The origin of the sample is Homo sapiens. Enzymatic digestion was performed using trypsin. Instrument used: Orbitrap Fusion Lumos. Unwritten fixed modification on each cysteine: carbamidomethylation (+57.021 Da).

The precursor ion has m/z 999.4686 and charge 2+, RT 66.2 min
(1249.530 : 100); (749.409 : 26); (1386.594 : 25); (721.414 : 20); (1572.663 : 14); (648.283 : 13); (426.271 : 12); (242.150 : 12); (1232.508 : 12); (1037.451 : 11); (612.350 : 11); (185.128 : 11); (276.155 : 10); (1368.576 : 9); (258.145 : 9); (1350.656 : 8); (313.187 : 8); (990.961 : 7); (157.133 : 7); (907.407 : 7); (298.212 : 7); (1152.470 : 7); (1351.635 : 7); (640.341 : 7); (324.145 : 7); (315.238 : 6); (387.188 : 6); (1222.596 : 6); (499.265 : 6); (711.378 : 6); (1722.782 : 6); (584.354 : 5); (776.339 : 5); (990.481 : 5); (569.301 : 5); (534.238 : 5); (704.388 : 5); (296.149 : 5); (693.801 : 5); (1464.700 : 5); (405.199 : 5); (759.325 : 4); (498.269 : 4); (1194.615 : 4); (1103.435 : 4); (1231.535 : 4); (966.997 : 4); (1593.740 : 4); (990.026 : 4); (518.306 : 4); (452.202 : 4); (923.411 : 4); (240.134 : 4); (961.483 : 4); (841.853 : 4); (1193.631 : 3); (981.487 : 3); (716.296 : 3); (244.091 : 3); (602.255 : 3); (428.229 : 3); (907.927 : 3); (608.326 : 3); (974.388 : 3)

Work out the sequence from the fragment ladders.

Neutral mass 1996.923 Da (precursor m/z 999.4686, 2+).

In the y series, reading runs from the C-terminus and begins at water plus a proton (19.018):
y2 276.155: +257.137 = a gap (could be E + K, or R + T, in either order)
y3 405.199: +129.044 = E
y4 534.238: +129.039 = E
y5 648.283: +114.045 = N
y6 776.339: +128.056 = Q
y7 923.411: +147.072 = F
y8 1037.451: +114.040 = N
y9 1152.470: +115.019 = D
y10 1249.530: +97.060 = P
y11 1386.594: +137.064 = H
y12 1572.663: +186.069 = W
What is left from the last y ion to MH+: 425.27 = unidentified residues

With a proton (1.007) as the starting point, the b ladder from the N-terminus reads:
b2 185.128: +184.121 = a gap (could be A + L/I, in either order)
b3 298.212: +113.084 = L/I
b4 426.271: +128.059 = Q
b5 612.350: +186.079 = W
b6 749.409: +137.059 = H
b8 961.483: +212.074 = a gap (could be D + P, in either order)
b10 1222.596: +261.113 = a gap (could be F + N, in either order)
b11 1350.656: +128.060 = Q
b12 1464.700: +114.044 = N
b13 1593.740: +129.040 = E
b14 1722.782: +129.042 = E
MH+ minus water minus the last b ion: 257.14 = a gap (could be E + K, or R + T, in either order)

Combined: (184.121 Da)LQWHPDNFQNEE(257.137 Da). These steps give only the mass of each gap. L is written for L/I.

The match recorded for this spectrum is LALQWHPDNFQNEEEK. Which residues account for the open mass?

184.121 Da is LA, whose residues add up to 184.121.
257.137 Da is EK, whose residues add up to 257.138.
Peptide mass: 1996.928 Da (calculated).

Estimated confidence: 0.99
Ions assigned:
157.133,a2
185.128,b2
242.150,int. LQ
244.091,int. NE
258.145,y2-H2O
276.155,y2
296.149,int. WH-CO
298.212,b3
313.187,int. ALQ
324.145,int. WH
387.188,y3-H2O
405.199,y3
426.271,b4
428.229,int. LQW
452.202,int. QWH
499.265,int. ALQW
534.238,y4
584.354,a5
602.255,int. PDNFQ
612.350,b5
648.283,y5
693.801,y11 2+
716.296,int. PDNFQN
721.414,a6
749.409,b6
776.339,y6
841.853,y13-H2O 2+
907.407,y14 2+
923.411,y7
961.483,b8
990.961,precursor-NH3 2+
1037.451,y8
1152.470,y9
1222.596,b10
1232.508,y10-NH3
1249.530,y10
1350.656,b11
1368.576,y11-H2O
1386.594,y11
1464.700,b12
1572.663,y12
1593.740,b13
1722.782,b14